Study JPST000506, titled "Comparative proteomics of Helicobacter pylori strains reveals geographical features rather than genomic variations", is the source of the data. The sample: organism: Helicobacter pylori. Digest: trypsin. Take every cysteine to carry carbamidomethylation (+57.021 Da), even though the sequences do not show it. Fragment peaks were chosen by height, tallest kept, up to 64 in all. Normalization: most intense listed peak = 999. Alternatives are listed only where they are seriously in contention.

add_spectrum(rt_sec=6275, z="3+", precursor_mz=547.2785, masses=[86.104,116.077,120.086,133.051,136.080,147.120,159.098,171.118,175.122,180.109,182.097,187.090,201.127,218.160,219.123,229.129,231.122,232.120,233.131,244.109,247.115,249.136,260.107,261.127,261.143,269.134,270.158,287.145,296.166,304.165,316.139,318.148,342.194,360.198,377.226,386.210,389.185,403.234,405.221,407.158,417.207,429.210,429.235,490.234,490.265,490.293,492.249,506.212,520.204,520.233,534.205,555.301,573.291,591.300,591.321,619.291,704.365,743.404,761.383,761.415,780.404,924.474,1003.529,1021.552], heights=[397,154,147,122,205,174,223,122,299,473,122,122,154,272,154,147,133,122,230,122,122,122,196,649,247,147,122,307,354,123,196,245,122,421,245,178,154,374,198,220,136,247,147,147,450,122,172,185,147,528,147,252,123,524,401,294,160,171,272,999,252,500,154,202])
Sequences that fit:
#1 IM(ox)VCVPYGLTSVER: 99%
Modified residues: oxidation on M2 | Molecular formula: C71H118N18O22S2 | Error: +1.7 ppm | Residues whose order the peaks leave open: I1-M2, G8-L9
Ion assignments:
mz,ion
171.118,int(GL)
175.122,y1
219.123,int(M(ox)V-CO)
233.131,a2
247.115,int(M(ox)V)
260.107,int(VC)
261.127,b2
287.145,y2-NH3
296.166,y5^2
304.165,y2
318.148,int(PYG)
342.194,b3-H2O
360.198,b3
386.210,y3-NH3
403.234,y3
417.207,int(TSVE)
490.265,y4
506.212,int(M(ox)VCV)
520.233,b4
555.301,b5-CH4SO
573.291,y5-H2O
591.300,y5
619.291,b5
743.404,y7-H2O
761.415,y7
924.474,y8
1003.529,y9-H2O
1021.552,y9